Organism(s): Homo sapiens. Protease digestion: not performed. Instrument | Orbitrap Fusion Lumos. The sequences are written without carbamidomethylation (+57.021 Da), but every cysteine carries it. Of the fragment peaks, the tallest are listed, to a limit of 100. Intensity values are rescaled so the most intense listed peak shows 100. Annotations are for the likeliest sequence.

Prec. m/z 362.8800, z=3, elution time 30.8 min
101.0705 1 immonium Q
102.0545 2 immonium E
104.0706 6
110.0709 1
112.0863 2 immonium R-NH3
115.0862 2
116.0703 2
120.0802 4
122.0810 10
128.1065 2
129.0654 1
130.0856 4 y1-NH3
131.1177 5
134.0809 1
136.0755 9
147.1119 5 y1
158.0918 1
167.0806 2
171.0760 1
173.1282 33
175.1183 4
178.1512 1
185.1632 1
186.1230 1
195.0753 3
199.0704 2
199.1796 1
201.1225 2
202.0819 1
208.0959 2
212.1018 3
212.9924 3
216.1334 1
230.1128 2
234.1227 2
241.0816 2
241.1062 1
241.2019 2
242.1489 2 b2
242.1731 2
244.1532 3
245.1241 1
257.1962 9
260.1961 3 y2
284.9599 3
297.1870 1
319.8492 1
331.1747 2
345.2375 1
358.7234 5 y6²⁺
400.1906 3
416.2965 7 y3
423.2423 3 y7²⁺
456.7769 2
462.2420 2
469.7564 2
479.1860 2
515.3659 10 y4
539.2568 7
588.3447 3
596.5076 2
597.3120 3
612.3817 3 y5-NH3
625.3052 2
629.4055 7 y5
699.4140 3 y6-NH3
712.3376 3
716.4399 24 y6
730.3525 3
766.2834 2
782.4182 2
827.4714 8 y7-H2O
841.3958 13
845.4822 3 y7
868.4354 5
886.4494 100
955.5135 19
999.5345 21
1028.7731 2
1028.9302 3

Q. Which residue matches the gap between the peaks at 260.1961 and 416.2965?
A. Delta = 156.1004; match: arginine (R) (residue mass 156.1011).

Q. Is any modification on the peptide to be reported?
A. Nope.

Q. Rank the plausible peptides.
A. LQESNVRLK
Chance of being right: 99%
Also possible: -